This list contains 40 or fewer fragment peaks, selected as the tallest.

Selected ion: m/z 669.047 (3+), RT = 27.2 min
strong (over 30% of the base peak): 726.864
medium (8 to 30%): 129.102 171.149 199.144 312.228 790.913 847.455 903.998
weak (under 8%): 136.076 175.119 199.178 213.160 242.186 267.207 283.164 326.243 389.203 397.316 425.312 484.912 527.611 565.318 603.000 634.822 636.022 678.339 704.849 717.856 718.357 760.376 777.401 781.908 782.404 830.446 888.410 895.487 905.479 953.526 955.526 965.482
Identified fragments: y1 = 175.119; y4 = 565.318; y4 2+ = 283.164; y6 = 777.401; y6 2+ = 389.203; y8 = 965.482; y11 2+ = 634.822; y12 2+ = 678.339; y13 2+ = 726.864; y14 2+ = 790.913; y15 2+ = 847.455; y16 2+ = 903.998; y16 3+ = 603.000; y17 2+ = 953.526; y17 3+ = 636.022; b2 = 199.144; b3 = 312.228; b4 = 425.312; y6-NH3 = 760.376; y13-H2O 2+ = 717.856; y13-NH3 2+ = 718.357; y14-H2O 2+ = 781.908; y14-NH3 2+ = 782.404; y16-NH3 2+ = 895.487; a2 = 171.149; a4 = 397.316; int VL = 213.160; int LK = 242.186; int VLL = 326.243; immonium Y = 136.076
Peptide candidates:
1) VVLLKPSFGVSTPDAYRR | very strong
PTMs: none | Cleavages seen: 11 of 17 | Organism: Akkermansia muciniphila | Observed mass: 2004.119 Da | Order not fixed by the main ion series: F8-V10, S11-T12, P13-D14, A15-R17

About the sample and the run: Sample organism: Akkermansia muciniphila ATCC BAA-835. Recorded for this sample: strain: MucT (ATCC BAA-835); material: cells; medium: basal medium; treatment: vehicle control; time: 21 h. Cleavage enzyme: trypsin. How were the spectra acquired? On Orbitrap Exploris 480, using HCD.